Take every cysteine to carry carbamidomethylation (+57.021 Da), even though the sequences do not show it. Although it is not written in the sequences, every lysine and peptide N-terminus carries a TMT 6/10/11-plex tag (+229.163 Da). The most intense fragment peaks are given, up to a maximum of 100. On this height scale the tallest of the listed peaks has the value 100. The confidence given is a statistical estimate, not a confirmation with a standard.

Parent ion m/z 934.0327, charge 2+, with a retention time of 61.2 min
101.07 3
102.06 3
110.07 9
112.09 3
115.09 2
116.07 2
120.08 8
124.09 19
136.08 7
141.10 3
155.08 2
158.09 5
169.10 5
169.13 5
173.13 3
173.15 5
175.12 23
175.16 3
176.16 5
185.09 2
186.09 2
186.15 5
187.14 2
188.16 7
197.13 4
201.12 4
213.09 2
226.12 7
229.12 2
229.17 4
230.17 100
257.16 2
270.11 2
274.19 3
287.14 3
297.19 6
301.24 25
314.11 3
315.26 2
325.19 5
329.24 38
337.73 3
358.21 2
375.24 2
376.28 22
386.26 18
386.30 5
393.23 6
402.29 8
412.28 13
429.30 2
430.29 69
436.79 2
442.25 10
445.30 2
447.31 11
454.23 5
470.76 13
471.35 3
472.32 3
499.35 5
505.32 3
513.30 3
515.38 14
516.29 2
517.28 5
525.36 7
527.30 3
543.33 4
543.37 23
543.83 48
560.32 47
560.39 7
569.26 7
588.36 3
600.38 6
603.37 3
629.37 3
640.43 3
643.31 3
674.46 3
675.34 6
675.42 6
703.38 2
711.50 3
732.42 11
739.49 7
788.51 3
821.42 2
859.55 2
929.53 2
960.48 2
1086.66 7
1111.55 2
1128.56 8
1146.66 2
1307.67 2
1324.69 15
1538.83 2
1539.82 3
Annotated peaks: y1 +R (175.12); y2 +V (274.19); y3 +T (375.24); y5 +GQ (560.32); y6 +D (675.34); y9 +GVE (960.48); y11 +PA (1128.56); y13 +PV (1324.69); y15 +TI (1538.83); b1 +V (329.24); b2 +T (430.29); b3 +I (543.37); b4 +P (640.43); b5 +V (739.49); y1-NH3 (158.09); y2-NH3 (257.16); y3-NH3 (358.21); y11-NH3 (1111.55); y13-NH3 (1307.67); b2-H2O (412.28); b3-H2O (525.36); a1 (301.24); a2 (402.29); a3 (515.38); a5 (711.50); PAG internal (226.12); GQT internal (287.14); VPAG internal (325.19); PAGVE internal (454.23); PAGVED internal (569.26); Imm-Q (101.07); Imm-E (102.06); Imm-R-NH3 (112.09); cleaved tag (230.17); y15+i (1539.82)
Putative IDs:
1) VTIPVPAGVEDGQTVR, 99%
PTMs: only the fixed ones
Bonds covered: 11 of 15
Source protein: DnaJ homolog subfamily A member 3, mitochondrial (Dnaja3, Q99M87)
Residues: 304-319
Stretches of unproven order: P6-A7, G8-E10, G12-Q13

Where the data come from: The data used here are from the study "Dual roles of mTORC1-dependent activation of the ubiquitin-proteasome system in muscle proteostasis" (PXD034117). In terms of species, the sample is from Mus musculus. Conditions of this sample: material: skeletal muscle. Enzymatic digestion was performed using trypsin. MS used: Q Exactive HF.